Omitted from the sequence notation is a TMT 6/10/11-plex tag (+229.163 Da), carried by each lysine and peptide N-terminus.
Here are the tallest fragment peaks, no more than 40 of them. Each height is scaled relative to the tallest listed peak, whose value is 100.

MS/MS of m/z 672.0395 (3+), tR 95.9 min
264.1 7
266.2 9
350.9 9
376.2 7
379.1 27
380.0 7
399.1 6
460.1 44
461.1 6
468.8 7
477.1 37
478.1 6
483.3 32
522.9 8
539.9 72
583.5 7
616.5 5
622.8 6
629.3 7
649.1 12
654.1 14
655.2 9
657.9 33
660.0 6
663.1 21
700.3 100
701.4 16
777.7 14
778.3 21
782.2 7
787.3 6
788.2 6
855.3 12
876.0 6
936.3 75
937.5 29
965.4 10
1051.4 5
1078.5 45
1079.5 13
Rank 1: TVQAAPPALPGPPGAPVNM
Certainty: 90%
Also possible: -
Modifications: only the fixed ones | Error: +2.3 ppm | Cleavages seen: 8 of 18
Peak labels: [(460.1, "y4"), (782.2, "y8"), (936.3, "y10 +PG"), (629.3, "b4"), (700.3, "b5 +A"), (399.1, "b6++ +P"), (965.4, "b8 +PA"), (483.3, "b8++"), (1078.5, "b9 +L"), (539.9, "b9++"), (778.3, "b15++"), (876.0, "b17++ +PV"), (461.1, "y4 iso1"), (701.4, "b5 iso1"), (937.5, "y10 iso1"), (1079.5, "b9 iso1")]

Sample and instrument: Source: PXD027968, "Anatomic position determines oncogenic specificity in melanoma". Sample organism: Homo sapiens. Conditions of this sample: strain: WM3918; material: melanoma cells; genotype: CRKL overexpression; extract: anti-V5 immunoprecipitation; multiplexed groups: V5-tagged CRKL bait (6 replicates) and untagged CRKL control (5 replicates). Proteins were digested with trypsin. Setup: Orbitrap Fusion Lumos, CID. Expect fragment mass errors of up to 0.5 m/z.